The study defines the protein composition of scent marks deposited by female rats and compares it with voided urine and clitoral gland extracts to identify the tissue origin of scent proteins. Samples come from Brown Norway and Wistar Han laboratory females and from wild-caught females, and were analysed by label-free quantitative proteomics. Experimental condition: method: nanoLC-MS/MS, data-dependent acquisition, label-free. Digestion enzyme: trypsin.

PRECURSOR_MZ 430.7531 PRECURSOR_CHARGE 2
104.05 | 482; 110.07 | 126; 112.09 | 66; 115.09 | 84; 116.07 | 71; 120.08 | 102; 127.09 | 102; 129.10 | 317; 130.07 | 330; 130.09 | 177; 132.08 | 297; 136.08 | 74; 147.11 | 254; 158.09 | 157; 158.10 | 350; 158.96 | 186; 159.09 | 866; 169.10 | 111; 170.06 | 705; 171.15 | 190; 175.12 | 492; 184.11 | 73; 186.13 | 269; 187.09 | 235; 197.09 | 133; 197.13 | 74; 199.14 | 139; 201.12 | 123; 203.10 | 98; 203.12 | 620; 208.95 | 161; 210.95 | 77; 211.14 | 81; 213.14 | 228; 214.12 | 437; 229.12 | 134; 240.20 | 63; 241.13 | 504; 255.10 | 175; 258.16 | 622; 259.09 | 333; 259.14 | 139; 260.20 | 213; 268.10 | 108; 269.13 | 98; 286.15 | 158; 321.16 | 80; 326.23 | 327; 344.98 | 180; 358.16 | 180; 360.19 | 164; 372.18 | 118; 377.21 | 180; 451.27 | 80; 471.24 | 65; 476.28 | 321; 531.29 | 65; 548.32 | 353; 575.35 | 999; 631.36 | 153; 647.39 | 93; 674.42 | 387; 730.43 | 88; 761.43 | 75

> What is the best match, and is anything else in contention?
WVVVTTR [almost certain]

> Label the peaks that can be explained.
y5 = 575.35, Imm-W = 159.09, a2 = 258.16, y1 = 175.12, y6 = 674.42, y4 = 476.28, y3 = 377.21, y3-NH3 = 360.19, b2 = 286.15, y1-NH3 = 158.09, y2-NH3 = 259.14, Imm-R-NH3 = 112.09

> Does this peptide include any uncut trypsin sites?
No, none.

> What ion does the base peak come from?
It is y5 at m/z 575.35: the last 5 residues (VVTTR), charge 1+.

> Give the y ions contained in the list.
y1, y3, y4, y5 and y6.

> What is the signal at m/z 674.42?
The ion observed at m/z 674.42 is y6. It represents the last 6 residues (VVVTTR), charge 1+.